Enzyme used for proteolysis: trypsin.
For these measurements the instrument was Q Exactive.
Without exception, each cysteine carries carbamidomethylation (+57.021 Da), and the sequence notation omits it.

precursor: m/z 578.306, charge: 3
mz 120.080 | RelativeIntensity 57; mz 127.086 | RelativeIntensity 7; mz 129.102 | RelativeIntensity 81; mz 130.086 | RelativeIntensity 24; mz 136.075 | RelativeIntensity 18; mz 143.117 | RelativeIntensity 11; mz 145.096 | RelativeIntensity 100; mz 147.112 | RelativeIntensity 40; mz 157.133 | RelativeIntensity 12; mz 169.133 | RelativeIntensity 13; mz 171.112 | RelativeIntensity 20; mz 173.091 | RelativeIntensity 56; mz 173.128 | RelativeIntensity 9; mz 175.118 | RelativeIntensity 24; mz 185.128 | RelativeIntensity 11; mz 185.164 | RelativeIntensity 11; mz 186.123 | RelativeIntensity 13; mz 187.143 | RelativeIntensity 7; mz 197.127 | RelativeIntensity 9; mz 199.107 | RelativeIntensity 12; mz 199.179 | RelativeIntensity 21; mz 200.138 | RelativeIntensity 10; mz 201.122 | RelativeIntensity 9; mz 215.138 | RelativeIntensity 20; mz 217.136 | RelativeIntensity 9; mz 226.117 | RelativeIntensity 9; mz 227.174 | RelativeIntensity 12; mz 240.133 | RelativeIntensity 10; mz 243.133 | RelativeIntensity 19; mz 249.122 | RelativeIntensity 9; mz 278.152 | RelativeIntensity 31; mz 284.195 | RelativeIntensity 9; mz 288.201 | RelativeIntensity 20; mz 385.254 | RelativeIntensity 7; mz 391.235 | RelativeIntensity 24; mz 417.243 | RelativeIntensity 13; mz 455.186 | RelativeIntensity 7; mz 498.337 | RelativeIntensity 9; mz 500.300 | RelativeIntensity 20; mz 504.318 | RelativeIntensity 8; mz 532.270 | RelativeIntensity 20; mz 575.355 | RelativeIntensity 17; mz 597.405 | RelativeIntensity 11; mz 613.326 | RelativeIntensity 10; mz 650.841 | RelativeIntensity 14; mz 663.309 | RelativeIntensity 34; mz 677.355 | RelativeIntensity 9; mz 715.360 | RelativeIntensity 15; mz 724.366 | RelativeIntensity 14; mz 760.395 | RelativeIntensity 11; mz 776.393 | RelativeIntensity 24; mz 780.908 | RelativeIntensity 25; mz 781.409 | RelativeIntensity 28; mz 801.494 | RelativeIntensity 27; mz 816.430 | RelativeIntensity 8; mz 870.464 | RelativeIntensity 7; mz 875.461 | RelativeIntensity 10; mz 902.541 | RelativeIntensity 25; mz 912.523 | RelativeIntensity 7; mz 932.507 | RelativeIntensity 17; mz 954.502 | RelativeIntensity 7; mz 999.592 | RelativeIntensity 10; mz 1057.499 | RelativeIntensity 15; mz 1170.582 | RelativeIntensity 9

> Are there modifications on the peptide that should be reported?
The answer is no.

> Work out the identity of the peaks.
y1 +K = 147.112, y2 +M = 278.152, y3 +L = 391.235, y4 +I = 504.318, y5 +A = 575.355, y8 +DEI = 932.507, y12^2+ = 724.366, y13^2+ +L = 780.908, y14^2+ +A = 816.430, b2 +TA = 173.091, y1-H2O = 129.102, y1-NH3 = 130.086, y11-H2O^2+ = 650.841, y12-H2O^2+ = 715.360, a2 = 145.096, y13^2+ 13C = 781.409

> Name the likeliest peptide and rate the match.
TALEEEKDEIAILMK
Assignment confidence: secure, 99%
Next best: -
Another precursor seems to contribute: GVPTGFVLPIR, charge 2, m/z 578.35; its peaks: y1 = 175.118, y2 = 288.201, y3 = 385.254, y4 = 498.337, y5 = 597.405, y7 = 801.494, y8 = 902.541, y9 = 999.592